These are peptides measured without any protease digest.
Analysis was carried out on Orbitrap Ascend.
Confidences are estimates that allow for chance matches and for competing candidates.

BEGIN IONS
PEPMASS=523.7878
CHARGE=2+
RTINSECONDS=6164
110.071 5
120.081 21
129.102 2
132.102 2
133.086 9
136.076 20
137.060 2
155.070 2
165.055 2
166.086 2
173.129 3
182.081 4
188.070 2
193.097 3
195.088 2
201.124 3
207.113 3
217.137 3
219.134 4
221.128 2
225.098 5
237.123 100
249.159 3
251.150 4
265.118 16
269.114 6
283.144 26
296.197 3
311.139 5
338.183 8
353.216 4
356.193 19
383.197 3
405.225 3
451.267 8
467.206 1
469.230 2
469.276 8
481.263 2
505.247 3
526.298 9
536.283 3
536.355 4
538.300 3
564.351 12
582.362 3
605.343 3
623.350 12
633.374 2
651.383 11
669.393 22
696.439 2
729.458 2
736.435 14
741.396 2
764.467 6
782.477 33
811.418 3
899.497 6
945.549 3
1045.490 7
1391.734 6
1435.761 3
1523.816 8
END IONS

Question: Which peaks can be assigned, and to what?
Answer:
- immonium H, 110.071
- immonium F, 120.081
- y1, 132.102
- immonium Y, 136.076
- y2-H2O, 201.124
- y2, 219.134
- a2, 283.144
- b2, 311.139
- internal LPHG, 405.225
- y5, 526.298
- y6-H2O, 605.343
- y6, 623.350
- y7, 736.435
- y8, 899.497

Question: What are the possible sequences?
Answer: FYLPHGLSI
Confidence: firm
Other contenders: none

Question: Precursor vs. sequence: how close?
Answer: The calculated m/z comes out at 523.7871, for an error of +1.3 ppm.

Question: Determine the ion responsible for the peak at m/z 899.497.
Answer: You are looking at y8 at m/z 899.497, which corresponds to the last 8 residues (YLPHGLSI), charge 1+.

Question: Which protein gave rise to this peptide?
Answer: Peptidyl-glycine alpha-amidating monooxygenase (PAM, P19021), residues 578 to 586.

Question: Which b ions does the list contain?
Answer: b2.